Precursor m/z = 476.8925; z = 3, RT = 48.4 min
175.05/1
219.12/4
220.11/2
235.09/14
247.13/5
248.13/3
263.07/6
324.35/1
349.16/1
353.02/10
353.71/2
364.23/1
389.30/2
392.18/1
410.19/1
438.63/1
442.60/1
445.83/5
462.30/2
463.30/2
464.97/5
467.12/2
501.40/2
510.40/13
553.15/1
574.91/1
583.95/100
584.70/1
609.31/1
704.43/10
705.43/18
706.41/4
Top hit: DFFEIEDKTER
How sure: 0.99
Molecular formula: C63H93N15O23
Monoisotopic mass: 1427.6569 Da
Precursor mass error: -0.8 ppm
Cleavages seen: 3 of 10
Precursor neutral mass: 1427.656 Da
Residues the ladder does not order: D1-F2, I5-R11
Identified fragments:
175.05/1 <unknown>
219.12/4 <unknown>
220.11/2 <unknown>
235.09/14 <a(2)>
247.13/5 <unknown>
248.13/3 <unknown>
263.07/6 <b(2)>
324.35/1 <unknown>
349.16/1 <unknown>
353.02/10 <unknown>
353.71/2 <unknown>
364.23/1 <unknown>
389.30/2 <unknown>
392.18/1 <unknown>
410.19/1 <unknown>
438.63/1 <unknown>
442.60/1 <unknown>
445.83/5 <y(7) 2+>
462.30/2 <unknown>
463.30/2 <unknown>
464.97/5 <unknown>
467.12/2 <unknown>
501.40/2 <y(8)-H2O 2+>
510.40/13 <y(8) 2+>
553.15/1 <unknown>
574.91/1 <unknown>
583.95/100 <y(9) 2+>
584.70/1 <unknown>
609.31/1 <unknown>
704.43/10 <unknown>
705.43/18 <unknown>
706.41/4 <unknown>

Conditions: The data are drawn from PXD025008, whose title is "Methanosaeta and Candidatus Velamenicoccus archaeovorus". The sample: run type: fraction series; organism: Methanosaeta and Candidatus Velamenicoccus archaeovorus (enrichment culture); material: cells; medium: methanogenic medium with limonene as carbon source; fraction: gel slice 10. Protease used: trypsin. Fragment spectra were generated by CID and measured on LTQ Orbitrap Velos. Fragment masses are of low resolution, good to about 0.5 m/z.